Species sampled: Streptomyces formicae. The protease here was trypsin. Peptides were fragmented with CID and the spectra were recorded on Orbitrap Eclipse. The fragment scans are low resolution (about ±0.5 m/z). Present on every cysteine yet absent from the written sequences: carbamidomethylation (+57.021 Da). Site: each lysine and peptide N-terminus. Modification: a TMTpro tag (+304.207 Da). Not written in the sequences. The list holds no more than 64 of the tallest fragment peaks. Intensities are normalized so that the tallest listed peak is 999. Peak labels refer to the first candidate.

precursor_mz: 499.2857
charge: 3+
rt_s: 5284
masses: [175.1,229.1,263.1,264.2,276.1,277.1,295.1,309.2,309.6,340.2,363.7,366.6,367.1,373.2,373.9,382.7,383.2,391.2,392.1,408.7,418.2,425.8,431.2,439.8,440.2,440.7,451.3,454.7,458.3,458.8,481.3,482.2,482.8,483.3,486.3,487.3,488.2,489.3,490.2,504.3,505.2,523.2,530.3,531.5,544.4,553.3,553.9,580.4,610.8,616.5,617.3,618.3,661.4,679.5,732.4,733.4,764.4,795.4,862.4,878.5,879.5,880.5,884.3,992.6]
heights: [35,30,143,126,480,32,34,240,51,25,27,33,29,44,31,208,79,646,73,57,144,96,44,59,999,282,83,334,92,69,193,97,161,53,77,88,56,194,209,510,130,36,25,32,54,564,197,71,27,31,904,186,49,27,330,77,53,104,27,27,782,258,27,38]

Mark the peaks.
175.1 -> y1; 276.1 -> y2; 309.2 -> y5 2+; 366.6 -> y6 2+; 373.2 -> y3-H2O; 382.7 -> b4 2+; 391.2 -> y3; 392.1 -> y3 isotope; 418.2 -> b1; 440.2 -> y7 2+ or b5 2+; 486.3 -> y4-H2O; 487.3 -> y4-NH3; 489.3 -> b2; 504.3 -> y4; 505.2 -> y4 isotope; 544.4 -> b7-H2O 2+; 553.3 -> b7 2+; 610.8 -> b8 2+; 617.3 -> y5 or b3; 661.4 -> b9 2+; 732.4 -> y6; 733.4 -> y6 isotope; 764.4 -> b4; 879.5 -> b5 or y7; 992.6 -> b6

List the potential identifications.
LAQFDILDTR [very strong]

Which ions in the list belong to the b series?
b1, b2, b4, b6, b7, b8 and b9.

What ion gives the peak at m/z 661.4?
m/z 661.4 is b9 2+: the first 9 residues (LAQFDILDT), charge 2+.

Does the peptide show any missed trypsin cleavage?
None.

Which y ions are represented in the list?
y1, y2, y3, y4, y5 and y6.